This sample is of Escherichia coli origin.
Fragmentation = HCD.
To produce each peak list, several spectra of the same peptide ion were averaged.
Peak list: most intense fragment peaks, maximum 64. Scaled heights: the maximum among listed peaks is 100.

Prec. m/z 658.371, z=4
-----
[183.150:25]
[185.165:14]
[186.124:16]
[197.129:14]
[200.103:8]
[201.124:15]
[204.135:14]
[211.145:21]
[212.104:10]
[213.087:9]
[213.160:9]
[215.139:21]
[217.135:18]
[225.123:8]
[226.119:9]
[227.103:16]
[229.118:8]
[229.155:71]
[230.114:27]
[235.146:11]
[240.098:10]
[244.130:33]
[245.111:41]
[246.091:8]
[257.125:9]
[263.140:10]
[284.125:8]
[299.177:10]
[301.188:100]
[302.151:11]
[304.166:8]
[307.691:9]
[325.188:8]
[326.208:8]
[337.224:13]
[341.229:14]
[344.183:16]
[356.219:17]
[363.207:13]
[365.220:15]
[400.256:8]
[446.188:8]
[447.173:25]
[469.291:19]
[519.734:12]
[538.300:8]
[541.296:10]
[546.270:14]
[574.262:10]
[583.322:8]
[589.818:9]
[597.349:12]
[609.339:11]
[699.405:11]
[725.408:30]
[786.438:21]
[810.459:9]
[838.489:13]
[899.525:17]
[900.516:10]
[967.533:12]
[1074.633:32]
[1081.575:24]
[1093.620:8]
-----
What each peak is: 186.124 y2-H2O, 204.135 y2, 235.146 b4++, 299.177 b5++, 301.188 y3, 325.188 internal NPL, 341.229 b3, 363.207 b6++, 400.256 y4, 469.291 b4, 538.300 internal PLAQQ, 541.296 b9++, 589.818 b10++, 597.349 b5, 699.405 y7, 725.408 b6, 786.438 y8, 838.489 b7, 899.525 y9, 900.516 y9 isotope, 967.533 b8, 1081.575 b9
Peptide matches:
1) RAIQQQIENPLAQQILSGELVPGK [0.99]
Modifications: none
Elemental formula: C115H196N34O36
Monoisotopic mass: 2629.4551 Da
Matched intensity: 37%
Backbone bonds with an ion: 14 of 23
From protein: Chaperone protein ClpB (clpB, P63284)
Position in protein: 819-842
Stretches of unproven order: R1-I3, L11-I15, G18-L20, G23-K24